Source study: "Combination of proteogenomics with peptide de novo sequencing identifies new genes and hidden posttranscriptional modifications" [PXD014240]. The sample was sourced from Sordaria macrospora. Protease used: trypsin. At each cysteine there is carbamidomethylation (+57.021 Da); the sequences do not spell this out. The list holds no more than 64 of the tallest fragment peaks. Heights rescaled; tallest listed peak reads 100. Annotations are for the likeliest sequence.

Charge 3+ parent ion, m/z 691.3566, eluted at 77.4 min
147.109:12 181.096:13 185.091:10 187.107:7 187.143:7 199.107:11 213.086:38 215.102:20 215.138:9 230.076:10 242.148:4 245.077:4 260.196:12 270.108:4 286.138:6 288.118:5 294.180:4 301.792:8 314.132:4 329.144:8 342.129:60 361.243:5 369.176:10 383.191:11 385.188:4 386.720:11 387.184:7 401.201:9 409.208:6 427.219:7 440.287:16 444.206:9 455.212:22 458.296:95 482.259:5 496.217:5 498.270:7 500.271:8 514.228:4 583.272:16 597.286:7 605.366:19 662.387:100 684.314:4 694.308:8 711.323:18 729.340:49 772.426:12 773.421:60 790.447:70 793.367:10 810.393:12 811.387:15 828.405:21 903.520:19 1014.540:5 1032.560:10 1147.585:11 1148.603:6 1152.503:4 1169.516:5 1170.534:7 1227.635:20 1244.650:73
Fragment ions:
260.196: y2 +IK
361.243: y3 +T
458.296: y4 +P
605.366: y5 +F
662.387: y6 +G
790.447: y7 +Q
903.520: y8 +I
1032.560: y9 +E
1147.585: y10 +D
1244.650: y11 +P
215.102: b2 +VD
286.138: b3 +A
387.184: b4 +T
500.271: b5 +L
729.340: b7 +ND
828.405: b8 +V
1169.516: b11 +PDE
440.287: y4-H2O
294.180: y5-H2O(2+)
772.426: y7-H2O
773.421: y7-NH3
386.720: y7-H2O(2+)
1227.635: y11-NH3
369.176: b4-H2O
482.259: b5-H2O
597.286: b6-NH3
711.323: b7-H2O
810.393: b8-H2O
811.387: b8-NH3
1152.503: b11-NH3
187.107: a2
181.096: internal PT-H2O
185.091: internal PD-CO
187.143: internal TL-CO
199.107: internal PT
213.086: internal PD
215.138: internal TL
230.076: internal ND
242.148: internal IQ
245.077: internal DE
270.108: internal DAT-H2O
288.118: internal DAT
329.144: internal NDV
342.129: internal PDE
401.201: internal DATL
444.206: internal TLND
455.212: internal PDEI
583.272: internal PDEIQ
Call: VDATLNDVPDEIQGFPTIK 99%
Chemical formula: C92H146N22O32
Mass error: +0.3 ppm
Share of listed intensity explained: 90%
Bonds covered: 15 of 18
Source protein: Protein disulfide-isomerase (SMACR_00384, A0A8S8ZR77)
Species: Sordaria macrospora
Neutral mass: 2071.048 Da
Residues the ladder does not order: V1-D2, N6-D7, I18-K19